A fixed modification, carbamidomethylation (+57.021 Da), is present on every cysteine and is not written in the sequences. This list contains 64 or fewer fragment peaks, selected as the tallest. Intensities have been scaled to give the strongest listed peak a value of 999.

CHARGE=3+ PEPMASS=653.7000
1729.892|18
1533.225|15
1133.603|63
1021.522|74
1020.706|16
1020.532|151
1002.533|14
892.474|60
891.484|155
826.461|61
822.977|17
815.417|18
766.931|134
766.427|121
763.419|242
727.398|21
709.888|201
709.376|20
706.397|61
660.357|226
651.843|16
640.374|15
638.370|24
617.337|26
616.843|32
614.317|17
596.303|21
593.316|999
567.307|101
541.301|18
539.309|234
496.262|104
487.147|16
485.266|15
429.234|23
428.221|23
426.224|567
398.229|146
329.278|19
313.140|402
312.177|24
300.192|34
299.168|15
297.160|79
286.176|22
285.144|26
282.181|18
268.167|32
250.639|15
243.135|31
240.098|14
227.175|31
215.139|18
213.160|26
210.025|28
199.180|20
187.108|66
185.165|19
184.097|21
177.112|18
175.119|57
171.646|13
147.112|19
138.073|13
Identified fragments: y5 593.316, y7 763.419, y12(2+) 660.357, y13(2+) 709.888, y8 891.484, y9 1020.532, y14(2+) iso1 766.931, y14(2+) 766.427, y4 496.262, y10(2+) 567.307, y5(2+) 297.160, internal VS 187.108, y10 1133.603, y6 706.397, y1 175.119, internal LVS 300.192, y11(2+) 616.843, internal GLP 268.167, internal LL 227.175, internal EL 243.135, internal LV 213.160, y2 312.177, internal SVLE 429.234, a3 286.176, internal LL-28 199.180, internal LV-28 185.165, internal LVS-18 282.181, internal EL-28 215.139, y15(2+) 822.977, y12-17(2+) 651.843
Assignment: LAELLVSVLEQGLPPSHR isolated at M+1 - good, 90%
Modified residues: none
Formula: C88H148N24O26
Monoisotopic mass: 1957.0997 Da
Matched intensity: 60%
Protein match: Chaperone Ric-8A (RIC8A, Q9NPQ8)
Protein's organism: Homo sapiens
Neutral mass: 1958.078 Da (M+1 peak)
Residues whose order the peaks leave open: L1-E3, P15-S16

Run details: The sample was obtained from Homo sapiens. The sample: material: glioblastoma cell line cells. Fragmentation used: HCD.